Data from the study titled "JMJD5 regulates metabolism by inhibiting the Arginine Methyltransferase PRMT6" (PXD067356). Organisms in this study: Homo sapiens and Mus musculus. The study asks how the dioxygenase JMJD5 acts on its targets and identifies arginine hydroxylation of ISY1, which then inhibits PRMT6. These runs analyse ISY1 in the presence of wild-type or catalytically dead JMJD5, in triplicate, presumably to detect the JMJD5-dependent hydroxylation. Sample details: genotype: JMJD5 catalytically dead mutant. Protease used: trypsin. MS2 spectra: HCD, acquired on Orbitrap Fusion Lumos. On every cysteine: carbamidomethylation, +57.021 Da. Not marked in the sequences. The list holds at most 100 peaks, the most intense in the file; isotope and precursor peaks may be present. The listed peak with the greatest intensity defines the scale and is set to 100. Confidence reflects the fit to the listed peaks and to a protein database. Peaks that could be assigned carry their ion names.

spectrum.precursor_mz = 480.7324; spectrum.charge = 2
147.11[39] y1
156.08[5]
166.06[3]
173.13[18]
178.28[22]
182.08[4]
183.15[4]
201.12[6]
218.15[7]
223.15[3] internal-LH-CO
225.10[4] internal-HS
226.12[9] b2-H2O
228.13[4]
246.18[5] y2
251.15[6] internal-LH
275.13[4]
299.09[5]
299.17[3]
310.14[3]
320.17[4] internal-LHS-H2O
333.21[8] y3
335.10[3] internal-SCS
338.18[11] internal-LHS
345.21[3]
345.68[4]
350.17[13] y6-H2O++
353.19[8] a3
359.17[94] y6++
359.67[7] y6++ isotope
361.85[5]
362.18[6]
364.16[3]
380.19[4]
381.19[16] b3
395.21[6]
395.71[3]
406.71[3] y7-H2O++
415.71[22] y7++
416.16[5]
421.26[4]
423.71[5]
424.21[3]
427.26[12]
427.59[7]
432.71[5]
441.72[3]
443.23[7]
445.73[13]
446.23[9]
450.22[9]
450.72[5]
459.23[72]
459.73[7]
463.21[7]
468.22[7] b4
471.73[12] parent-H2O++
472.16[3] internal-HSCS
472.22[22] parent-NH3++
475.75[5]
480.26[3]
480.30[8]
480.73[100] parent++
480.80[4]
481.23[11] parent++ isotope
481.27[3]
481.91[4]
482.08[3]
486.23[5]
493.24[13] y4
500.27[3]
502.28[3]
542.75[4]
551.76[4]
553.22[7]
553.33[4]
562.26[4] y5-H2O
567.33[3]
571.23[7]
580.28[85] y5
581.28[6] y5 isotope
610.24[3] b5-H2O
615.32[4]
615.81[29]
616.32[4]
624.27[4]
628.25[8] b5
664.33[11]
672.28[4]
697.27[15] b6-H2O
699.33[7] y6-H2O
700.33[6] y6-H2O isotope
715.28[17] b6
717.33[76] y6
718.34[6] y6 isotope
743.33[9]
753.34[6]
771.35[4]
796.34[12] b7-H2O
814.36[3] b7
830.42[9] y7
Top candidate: [Carbamyl]-SLHSCSVK (probable)
Modified residues: carbamylation on the N-terminus
Bonds covered: 7 of 7
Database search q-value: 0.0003
Observed mass: 959.450 Da
Residues the ladder does not order: none